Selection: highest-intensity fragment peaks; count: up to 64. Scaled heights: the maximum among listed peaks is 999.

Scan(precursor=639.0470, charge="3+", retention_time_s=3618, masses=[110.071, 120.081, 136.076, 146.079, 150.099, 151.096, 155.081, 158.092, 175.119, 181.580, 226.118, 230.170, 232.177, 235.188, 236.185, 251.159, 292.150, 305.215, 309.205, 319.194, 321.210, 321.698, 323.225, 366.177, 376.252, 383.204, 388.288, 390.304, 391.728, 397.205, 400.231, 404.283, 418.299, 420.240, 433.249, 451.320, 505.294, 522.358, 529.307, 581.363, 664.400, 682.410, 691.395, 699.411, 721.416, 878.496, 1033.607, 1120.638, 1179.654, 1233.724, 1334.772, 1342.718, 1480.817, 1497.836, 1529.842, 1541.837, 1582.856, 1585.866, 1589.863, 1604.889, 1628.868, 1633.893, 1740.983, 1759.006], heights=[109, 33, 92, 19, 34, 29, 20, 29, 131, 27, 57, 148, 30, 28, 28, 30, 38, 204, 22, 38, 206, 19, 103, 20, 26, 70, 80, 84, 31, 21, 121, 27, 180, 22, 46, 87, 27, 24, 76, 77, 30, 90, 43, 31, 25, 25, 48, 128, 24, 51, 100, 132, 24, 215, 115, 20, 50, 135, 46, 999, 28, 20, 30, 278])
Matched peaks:
y(1) +R	175.119
y(3) +PQ	400.231
y(6) +SNK(tmtpro)	1033.607
y(7) +S	1120.638
y(8) +L	1233.724
y(9) +T	1334.772
y(10) +Y	1497.836
b(1) +(tmtpro)-I	418.299
b(2) +Y	581.363
b(3) +T	682.410
y(1)-NH3	158.092
y(3)-NH3	383.204
y(10)-NH3	1480.817
b(3)-H2O	664.400
a(1)	390.304
internal-SSNK(tmtpro)	721.416
imm(Y)	136.076
whole tag	305.215
First choice: (tmtpro)-IYTLSSNK(tmtpro)PQR
Assignment confidence: confident, 99%
Next best: nothing close
Molecular formula: C73[13C]14H145N19[15N]4O24
Calculated mass: 1914.1184 Da
Mass error: +0.4 ppm
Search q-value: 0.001
Protein's organism: Mus musculus
Neutral mass: 1914.119 Da
Residues whose order the peaks leave open: S6-K8, P9-Q10

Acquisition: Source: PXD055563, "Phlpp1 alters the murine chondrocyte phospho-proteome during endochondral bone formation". Species of origin: Mus musculus. Sample conditions: material: chondrocytes; extract: total protein (unenriched); fraction: 08. The peptides result from digestion with trypsin. Spectra were acquired on Orbitrap Fusion Lumos.